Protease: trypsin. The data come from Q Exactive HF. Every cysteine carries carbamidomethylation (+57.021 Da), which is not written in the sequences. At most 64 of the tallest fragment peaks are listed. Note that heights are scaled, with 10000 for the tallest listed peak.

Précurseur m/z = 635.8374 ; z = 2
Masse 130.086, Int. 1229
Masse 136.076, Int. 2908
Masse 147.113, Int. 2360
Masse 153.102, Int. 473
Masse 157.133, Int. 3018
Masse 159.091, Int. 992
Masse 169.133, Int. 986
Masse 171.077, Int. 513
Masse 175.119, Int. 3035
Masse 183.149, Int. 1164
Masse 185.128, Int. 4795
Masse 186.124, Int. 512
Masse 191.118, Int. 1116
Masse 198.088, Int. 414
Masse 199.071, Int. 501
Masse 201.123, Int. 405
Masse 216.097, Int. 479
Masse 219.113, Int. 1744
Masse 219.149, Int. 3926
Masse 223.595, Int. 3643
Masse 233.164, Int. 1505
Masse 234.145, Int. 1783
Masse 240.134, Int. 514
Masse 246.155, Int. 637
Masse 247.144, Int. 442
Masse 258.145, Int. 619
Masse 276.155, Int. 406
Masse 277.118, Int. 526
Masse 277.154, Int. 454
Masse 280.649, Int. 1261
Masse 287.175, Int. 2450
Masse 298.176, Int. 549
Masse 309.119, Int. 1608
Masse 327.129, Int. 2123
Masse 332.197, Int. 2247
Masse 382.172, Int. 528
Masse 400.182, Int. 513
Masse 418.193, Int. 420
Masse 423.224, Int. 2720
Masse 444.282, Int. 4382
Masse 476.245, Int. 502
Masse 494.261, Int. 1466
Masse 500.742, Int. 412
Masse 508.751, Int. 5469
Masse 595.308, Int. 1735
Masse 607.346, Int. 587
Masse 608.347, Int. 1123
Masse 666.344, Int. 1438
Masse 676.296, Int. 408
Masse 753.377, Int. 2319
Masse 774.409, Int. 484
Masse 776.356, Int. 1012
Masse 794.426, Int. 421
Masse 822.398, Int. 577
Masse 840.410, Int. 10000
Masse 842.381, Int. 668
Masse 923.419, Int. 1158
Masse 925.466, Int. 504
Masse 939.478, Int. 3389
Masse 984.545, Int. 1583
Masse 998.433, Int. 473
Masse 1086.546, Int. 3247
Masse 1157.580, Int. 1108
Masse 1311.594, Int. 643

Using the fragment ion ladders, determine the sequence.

Precursor: m/z 635.8374; charge: 2+; neutral mass: 1269.660 Da.

y ladder (C-terminus first), start = water + proton (19.018):
y1 147.113: +128.095 = K
y2 276.155: +129.042 = E
y3 423.224: +147.069 = F
y4 494.261: +71.037 = A
y5 595.308: +101.047 = T
y6 666.344: +71.036 = A
y7 753.377: +87.033 = S
y8 840.410: +87.033 = S
y9 939.478: +99.068 = V
y10 1086.546: +147.068 = F
y11 1157.580: +71.034 = A
Intact peptide (MH+) less the final y ion: 113.09 = L/I

The b ladder begins at 1.007 (a proton) and is read from the N-terminus:
b2 185.128: +184.121 = possibly A + L/I
b3 332.197: +147.069 = F

The peptide matched here is IAFVSSATAFEK; its mass is calculated as 1269.661 Da. Telling L from I takes more than these masses.

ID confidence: firm, 99%
Peak identities: 130.086 (y1-NH3), 147.113 (y1), 157.133 (a2), 185.128 (b2), 191.118 (AF-CO internal), 219.113 (AF internal), 219.149 (FV-CO internal), 247.144 (FV internal), 258.145 (y2-H2O), 276.155 (y2), 277.118 (FE internal), 332.197 (b3), 423.224 (y3), 476.245 (y4-H2O), 494.261 (y4), 595.308 (y5), 666.344 (y6), 753.377 (y7), 822.398 (y8-H2O), 840.410 (y8), 939.478 (y9), 1086.546 (y10), 1157.580 (y11)